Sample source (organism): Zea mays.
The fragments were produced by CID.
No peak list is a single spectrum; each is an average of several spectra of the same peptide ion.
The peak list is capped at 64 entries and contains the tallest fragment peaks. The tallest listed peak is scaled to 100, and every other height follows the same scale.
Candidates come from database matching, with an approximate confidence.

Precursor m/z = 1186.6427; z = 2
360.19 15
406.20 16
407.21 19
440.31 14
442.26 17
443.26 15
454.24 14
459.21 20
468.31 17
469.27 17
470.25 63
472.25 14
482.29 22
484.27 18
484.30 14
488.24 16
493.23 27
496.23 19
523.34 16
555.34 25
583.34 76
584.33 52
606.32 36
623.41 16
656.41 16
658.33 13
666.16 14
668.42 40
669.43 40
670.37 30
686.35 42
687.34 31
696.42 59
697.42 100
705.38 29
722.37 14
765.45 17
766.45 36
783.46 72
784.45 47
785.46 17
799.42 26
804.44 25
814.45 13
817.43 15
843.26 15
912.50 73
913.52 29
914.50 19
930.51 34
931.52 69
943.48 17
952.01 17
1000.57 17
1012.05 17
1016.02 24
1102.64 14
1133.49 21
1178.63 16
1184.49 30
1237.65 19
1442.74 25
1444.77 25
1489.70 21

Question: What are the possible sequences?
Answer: EVAGLILSFPDETPVVVLSAMGK [confident]

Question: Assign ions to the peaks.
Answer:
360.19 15 n/a
406.20 16 y4
407.21 19 n/a
440.31 14 n/a
442.26 17 a5
443.26 15 n/a
454.24 14 n/a
459.21 20 n/a
468.31 17 n/a
469.27 17 n/a
470.25 63 b5
472.25 14 n/a
482.29 22 n/a
484.27 18 n/a
484.30 14 n/a
488.24 16 n/a
493.23 27 y5
496.23 19 n/a
523.34 16 n/a
555.34 25 a6
583.34 76 b6
584.33 52 b6+i
606.32 36 y6
623.41 16 n/a
656.41 16 n/a
658.33 13 n/a
666.16 14 n/a
668.42 40 a7
669.43 40 n/a
670.37 30 n/a
686.35 42 n/a
687.34 31 n/a
696.42 59 b7
697.42 100 n/a
705.38 29 y7
722.37 14 n/a
765.45 17 b8-H2O
766.45 36 n/a
783.46 72 b8
784.45 47 n/a
785.46 17 n/a
799.42 26 n/a
804.44 25 y8
814.45 13 n/a
817.43 15 n/a
843.26 15 n/a
912.50 73 b9-H2O
913.52 29 n/a
914.50 19 n/a
930.51 34 b9
931.52 69 n/a
943.48 17 y18-NH3²⁺
952.01 17 y18²⁺
1000.57 17 y10
1012.05 17 n/a
1016.02 24 n/a
1102.64 14 n/a
1133.49 21 n/a
1178.63 16 n/a
1184.49 30 n/a
1237.65 19 n/a
1442.74 25 y14
1444.77 25 n/a
1489.70 21 n/a